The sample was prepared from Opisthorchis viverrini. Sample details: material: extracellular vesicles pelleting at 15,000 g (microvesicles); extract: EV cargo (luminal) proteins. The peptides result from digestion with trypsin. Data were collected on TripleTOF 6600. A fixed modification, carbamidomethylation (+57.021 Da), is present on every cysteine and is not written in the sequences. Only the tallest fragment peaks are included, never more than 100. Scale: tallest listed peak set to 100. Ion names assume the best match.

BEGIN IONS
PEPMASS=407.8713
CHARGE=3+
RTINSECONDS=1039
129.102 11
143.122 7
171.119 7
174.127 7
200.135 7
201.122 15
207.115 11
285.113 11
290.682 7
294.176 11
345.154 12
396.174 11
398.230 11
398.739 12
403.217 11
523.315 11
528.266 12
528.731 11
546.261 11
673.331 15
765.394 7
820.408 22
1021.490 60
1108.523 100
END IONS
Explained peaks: [(294.176, "y2"), (673.331, "y5"), (820.408, "y6"), (1021.490, "y8"), (1108.523, "y9"), (201.122, "b2"), (129.102, "y1-H2O")]
Leading candidate: LSSNFNQHFK
Reliability: 0.99
Chemical formula: C55H80N16O16 | Theoretical neutral mass: 1220.5938 Da | Error: -1.4 ppm | Intensity explained: 58% | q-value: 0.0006 | Measured neutral mass: 1220.592 Da | Order not shown by the fragments: S3-N4, N6-H8, F9-K10